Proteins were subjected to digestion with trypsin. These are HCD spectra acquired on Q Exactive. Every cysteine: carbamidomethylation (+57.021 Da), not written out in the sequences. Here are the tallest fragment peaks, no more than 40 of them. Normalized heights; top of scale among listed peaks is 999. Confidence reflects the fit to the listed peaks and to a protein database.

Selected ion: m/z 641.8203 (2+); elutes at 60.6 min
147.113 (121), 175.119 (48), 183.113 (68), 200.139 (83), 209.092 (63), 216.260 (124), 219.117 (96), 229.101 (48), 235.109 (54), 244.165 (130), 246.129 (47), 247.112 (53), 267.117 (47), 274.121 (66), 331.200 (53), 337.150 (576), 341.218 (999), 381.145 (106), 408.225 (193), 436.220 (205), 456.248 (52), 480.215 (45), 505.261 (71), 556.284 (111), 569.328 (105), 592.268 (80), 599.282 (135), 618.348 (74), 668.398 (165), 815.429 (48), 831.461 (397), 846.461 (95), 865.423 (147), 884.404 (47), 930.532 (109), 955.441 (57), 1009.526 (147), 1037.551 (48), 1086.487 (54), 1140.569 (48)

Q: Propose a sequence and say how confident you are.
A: AAMYDIISSPSK
Estimated probability: 0.99
Competing matches: nothing close

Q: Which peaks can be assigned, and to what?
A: y9 (1009.526) | b8 (865.423) | y1 (147.113) | y8 (846.461) | y6 (618.348) | y5 (505.261) | b3 (274.121) | y3 (331.200) | y10 (1140.569) | a3 (246.129)